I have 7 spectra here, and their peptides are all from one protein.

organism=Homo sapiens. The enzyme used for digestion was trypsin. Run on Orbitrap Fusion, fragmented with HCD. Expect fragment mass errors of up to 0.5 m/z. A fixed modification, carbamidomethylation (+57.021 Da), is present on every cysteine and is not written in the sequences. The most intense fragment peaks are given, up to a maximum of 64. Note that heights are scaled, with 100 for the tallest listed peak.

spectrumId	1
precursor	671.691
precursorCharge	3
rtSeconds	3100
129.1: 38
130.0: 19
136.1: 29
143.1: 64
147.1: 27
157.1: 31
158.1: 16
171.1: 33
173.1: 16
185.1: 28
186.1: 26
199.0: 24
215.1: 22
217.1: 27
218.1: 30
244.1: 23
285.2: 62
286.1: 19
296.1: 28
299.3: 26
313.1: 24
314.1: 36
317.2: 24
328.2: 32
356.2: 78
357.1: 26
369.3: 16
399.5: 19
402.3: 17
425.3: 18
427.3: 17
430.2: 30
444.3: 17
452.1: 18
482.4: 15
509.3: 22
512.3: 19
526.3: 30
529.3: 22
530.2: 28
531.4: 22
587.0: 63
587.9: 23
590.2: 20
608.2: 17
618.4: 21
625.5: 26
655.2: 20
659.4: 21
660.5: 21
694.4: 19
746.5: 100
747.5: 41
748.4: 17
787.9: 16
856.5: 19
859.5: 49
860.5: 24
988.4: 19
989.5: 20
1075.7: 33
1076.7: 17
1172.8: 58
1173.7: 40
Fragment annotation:
m/z 129.1: y1-H2O
m/z 143.1: a2
m/z 147.1: y1
m/z 171.1: b2
m/z 218.1: y2
m/z 285.2: b3
m/z 317.2: y3
m/z 328.2: a4
m/z 356.2: b4
m/z 357.1: b4 iso1
m/z 509.3: b6-NH3
m/z 526.3: b6
m/z 529.3: y10-H2O++
m/z 530.2: y5
m/z 587.0: y11++
m/z 625.5: b7 or b13-H2O++
m/z 659.4: y6
m/z 694.4: b8-H2O
m/z 746.5: y7
m/z 747.5: y7 iso1
m/z 859.5: y8
m/z 860.5: y8 iso1
m/z 988.4: y9
m/z 1075.7: y10
m/z 1076.7: y10 iso1
m/z 1172.8: y11
m/z 1173.7: y11 iso1
Call: AVNAIGVSEPSEISENVVAK
P(correct): 99%

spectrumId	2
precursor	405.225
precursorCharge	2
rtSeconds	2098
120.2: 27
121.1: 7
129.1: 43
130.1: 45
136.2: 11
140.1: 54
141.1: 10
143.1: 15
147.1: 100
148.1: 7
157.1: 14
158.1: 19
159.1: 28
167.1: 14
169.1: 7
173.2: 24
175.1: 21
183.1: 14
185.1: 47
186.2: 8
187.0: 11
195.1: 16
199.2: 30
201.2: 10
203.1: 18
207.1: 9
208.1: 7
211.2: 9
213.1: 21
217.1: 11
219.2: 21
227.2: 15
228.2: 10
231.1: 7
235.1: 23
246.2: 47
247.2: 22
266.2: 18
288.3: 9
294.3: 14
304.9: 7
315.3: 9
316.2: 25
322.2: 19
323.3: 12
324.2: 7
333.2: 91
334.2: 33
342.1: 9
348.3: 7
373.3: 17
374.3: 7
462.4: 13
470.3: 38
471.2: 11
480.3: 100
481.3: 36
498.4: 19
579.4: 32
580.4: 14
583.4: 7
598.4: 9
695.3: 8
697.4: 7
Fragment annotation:
m/z 120.2: F immonium
m/z 129.1: y1-H2O
m/z 130.1: y1-NH3
m/z 147.1: y1
m/z 203.1: a2
m/z 213.1: b2-H2O
m/z 231.1: b2
m/z 246.2: y2
m/z 316.2: y3-NH3
m/z 333.2: y3
m/z 480.3: y4
m/z 481.3: y4 iso1
m/z 579.4: y5
m/z 580.4: y5 iso1
Call: ETVFSVK
P(correct): 99%

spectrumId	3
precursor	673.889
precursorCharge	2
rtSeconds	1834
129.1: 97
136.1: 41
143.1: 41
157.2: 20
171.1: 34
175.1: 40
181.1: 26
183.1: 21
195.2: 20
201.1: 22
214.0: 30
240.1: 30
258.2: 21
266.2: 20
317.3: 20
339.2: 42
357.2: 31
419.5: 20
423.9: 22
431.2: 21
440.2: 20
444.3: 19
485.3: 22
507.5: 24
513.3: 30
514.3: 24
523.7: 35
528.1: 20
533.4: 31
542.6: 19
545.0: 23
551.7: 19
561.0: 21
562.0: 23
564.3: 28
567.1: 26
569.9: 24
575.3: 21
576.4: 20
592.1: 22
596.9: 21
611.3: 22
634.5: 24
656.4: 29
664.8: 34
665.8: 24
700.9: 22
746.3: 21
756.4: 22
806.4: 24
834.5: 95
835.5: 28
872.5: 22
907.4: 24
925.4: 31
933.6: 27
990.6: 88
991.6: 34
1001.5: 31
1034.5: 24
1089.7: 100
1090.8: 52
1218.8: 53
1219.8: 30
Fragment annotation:
m/z 157.2: y1-H2O
m/z 175.1: y1
m/z 240.1: b2-H2O
m/z 258.2: b2
m/z 339.2: b3-H2O
m/z 357.2: b3
m/z 485.3: a5
m/z 513.3: b5
m/z 533.4: y5
m/z 634.5: y6
m/z 664.8: precursor-H2O++
m/z 834.5: y8
m/z 835.5: y8 iso1
m/z 933.6: y9
m/z 990.6: y10
m/z 991.6: y10 iso1
m/z 1089.7: y11
m/z 1090.8: y11 iso1
m/z 1218.8: y12
m/z 1219.8: y12 iso1
Call: KEVGVSITGTTVR
P(correct): 99%

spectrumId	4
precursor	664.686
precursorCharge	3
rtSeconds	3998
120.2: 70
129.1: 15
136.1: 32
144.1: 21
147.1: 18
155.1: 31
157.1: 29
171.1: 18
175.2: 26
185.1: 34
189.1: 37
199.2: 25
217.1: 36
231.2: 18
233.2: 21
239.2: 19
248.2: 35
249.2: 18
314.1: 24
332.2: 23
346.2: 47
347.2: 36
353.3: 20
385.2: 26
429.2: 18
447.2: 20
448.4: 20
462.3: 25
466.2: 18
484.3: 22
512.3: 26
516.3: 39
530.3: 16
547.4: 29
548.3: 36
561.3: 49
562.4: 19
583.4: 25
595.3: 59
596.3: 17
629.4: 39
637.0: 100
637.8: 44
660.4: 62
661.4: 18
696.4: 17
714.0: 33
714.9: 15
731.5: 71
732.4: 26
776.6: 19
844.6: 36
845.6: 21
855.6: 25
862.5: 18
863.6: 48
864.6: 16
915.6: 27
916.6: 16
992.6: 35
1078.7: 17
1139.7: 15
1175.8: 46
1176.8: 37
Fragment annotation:
m/z 120.2: F immonium
m/z 129.1: y1-H2O
m/z 136.1: Y immonium
m/z 147.1: y1
m/z 189.1: a2
m/z 199.2: b2-H2O
m/z 217.1: b2
m/z 231.2: y2-NH3
m/z 233.2: b4++
m/z 248.2: y2
m/z 332.2: b6++
m/z 347.2: y3
m/z 447.2: b4-H2O
m/z 462.3: y4
m/z 530.3: b10-H2O++
m/z 548.3: b5-H2O
m/z 561.3: y5
m/z 562.4: y5 iso1
m/z 637.0: y12++
m/z 660.4: y6
m/z 661.4: y6 iso1
m/z 714.0: y14++
m/z 731.5: y7
m/z 732.4: y7 iso1
m/z 844.6: y8
m/z 845.6: y8 iso1
m/z 915.6: y9
m/z 916.6: y9 iso1
m/z 1078.7: y10
m/z 1175.8: y11
m/z 1176.8: y11 iso1
Call: DTFTTPGPPYALAVVDVTK
P(correct): 99%

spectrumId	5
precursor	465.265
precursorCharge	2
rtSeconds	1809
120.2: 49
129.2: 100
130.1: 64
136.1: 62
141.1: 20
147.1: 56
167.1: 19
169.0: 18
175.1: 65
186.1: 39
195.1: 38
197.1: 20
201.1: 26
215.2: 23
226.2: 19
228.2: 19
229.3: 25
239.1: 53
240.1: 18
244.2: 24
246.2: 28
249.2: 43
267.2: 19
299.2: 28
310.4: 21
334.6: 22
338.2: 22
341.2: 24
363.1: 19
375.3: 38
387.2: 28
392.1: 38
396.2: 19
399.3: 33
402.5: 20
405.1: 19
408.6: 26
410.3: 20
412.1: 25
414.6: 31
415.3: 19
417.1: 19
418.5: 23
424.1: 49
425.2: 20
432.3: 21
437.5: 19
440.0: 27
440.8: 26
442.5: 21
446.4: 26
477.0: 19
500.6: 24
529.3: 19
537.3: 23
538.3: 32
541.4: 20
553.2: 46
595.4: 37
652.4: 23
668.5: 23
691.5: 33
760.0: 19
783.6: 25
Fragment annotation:
m/z 120.2: F immonium
m/z 129.2: y1-H2O
m/z 147.1: y1
m/z 228.2: y2-H2O
m/z 239.1: b2
m/z 246.2: y2
m/z 375.3: y3-H2O
m/z 424.1: b4
m/z 425.2: b4 iso1
m/z 537.3: b5
m/z 691.5: y6
Call: THANLFVK
P(correct): 99%

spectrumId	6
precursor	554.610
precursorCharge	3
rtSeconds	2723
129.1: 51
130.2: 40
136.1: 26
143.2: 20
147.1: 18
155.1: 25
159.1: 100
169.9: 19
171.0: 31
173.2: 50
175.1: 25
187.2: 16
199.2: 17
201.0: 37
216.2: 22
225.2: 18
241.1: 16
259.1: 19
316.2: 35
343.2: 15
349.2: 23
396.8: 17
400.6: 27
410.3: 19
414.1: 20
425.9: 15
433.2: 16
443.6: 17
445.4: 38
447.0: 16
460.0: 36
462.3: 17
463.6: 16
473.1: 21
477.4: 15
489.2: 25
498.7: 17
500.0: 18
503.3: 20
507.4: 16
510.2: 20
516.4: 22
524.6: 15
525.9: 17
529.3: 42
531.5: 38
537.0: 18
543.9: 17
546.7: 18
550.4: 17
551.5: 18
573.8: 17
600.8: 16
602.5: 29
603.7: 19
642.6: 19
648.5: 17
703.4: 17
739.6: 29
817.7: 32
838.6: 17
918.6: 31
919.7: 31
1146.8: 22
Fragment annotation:
m/z 159.1: W immonium
m/z 173.2: a2
m/z 175.1: y1
m/z 201.0: b2
m/z 460.0: y8++
m/z 516.4: b4
m/z 531.5: y4
m/z 602.5: y5
m/z 703.4: y6
m/z 817.7: y7
m/z 918.6: y8
m/z 1146.8: y10
Call: AEWEEVTNTAVEKR
P(correct): 99%

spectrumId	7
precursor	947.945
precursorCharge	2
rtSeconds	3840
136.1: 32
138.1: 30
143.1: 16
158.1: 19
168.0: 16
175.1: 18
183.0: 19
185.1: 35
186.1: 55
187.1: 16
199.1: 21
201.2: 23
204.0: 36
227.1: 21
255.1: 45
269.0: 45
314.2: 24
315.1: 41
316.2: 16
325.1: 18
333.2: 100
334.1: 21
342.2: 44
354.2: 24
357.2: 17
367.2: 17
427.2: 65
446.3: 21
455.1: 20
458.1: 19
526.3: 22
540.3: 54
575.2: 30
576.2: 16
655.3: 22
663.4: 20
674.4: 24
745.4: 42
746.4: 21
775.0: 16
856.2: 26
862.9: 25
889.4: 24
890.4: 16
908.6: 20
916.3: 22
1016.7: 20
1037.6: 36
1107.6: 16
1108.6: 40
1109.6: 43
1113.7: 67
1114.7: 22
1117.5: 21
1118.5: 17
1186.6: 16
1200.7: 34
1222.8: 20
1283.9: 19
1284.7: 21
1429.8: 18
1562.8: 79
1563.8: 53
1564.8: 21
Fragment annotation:
m/z 136.1: Y immonium
m/z 158.1: a2
m/z 168.0: b2-H2O
m/z 186.1: b2
m/z 204.0: y2
m/z 315.1: b3-H2O
m/z 333.2: y3 or b3
m/z 446.3: y4
m/z 455.1: y8++
m/z 575.2: y5
m/z 674.4: y6
m/z 745.4: y7
m/z 746.4: y7 iso1
m/z 908.6: y8
m/z 1037.6: y9
m/z 1108.6: y10
m/z 1562.8: y14
m/z 1563.8: y14 iso1
Call: NAM[Oxidation]PEDIAEYAVEIEGK
P(correct): 99%

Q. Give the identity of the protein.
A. Titin (TTN, Q8WZ42).